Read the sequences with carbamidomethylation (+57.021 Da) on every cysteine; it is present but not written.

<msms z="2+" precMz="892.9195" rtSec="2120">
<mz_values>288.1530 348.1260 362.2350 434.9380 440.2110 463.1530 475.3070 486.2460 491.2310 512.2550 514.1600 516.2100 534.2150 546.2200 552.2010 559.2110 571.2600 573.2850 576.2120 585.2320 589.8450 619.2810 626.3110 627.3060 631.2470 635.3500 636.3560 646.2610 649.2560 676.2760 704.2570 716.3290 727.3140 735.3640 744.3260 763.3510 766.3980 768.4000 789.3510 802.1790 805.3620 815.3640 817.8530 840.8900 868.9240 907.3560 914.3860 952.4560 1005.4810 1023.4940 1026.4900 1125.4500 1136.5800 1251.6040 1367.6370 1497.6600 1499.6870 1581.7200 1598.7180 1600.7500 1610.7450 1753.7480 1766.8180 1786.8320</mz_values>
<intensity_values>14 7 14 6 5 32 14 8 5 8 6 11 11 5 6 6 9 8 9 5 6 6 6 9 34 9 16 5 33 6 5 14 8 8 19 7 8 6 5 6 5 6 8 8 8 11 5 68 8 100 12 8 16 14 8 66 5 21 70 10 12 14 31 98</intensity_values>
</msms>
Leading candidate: SVTMDDIAGEMCISKK (confidence 99%)
Modified residues: only the fixed ones | Calculated mass: 1783.8154 Da | Intensity explained: 54% | Bond coverage: 9 of 15 | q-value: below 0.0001 | Neutral mass: 1783.824 Da | Stretches of unproven order: S1-V2, M4-D5, G9-E10, C12-I13, S14-K16
Interpreted peaks: b3 at 288.15 | y3 at 362.24 | y9++ at 512.26 | b5-H2O at 516.21 | b5 at 534.22 | y11++ at 626.31 | b6-H2O at 631.25 | y5 at 635.35 | b6 at 649.26 | b7-H2O at 744.33 | y6 at 766.40 | b8-H2O at 815.36 | y15-NH3++ at 840.89 | y8 at 952.46 | y9-H2O at 1005.48 | y9 at 1023.49 | y10 at 1136.58 | y11 at 1251.60 | y13 at 1497.66 | y14-NH3 at 1581.72 | y14 at 1598.72

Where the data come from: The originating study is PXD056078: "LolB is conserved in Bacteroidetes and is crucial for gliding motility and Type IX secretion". Material from Flavobacterium johnsoniae was analysed. Proteolysis was carried out with trypsin. Analysis was carried out on timsTOF Pro.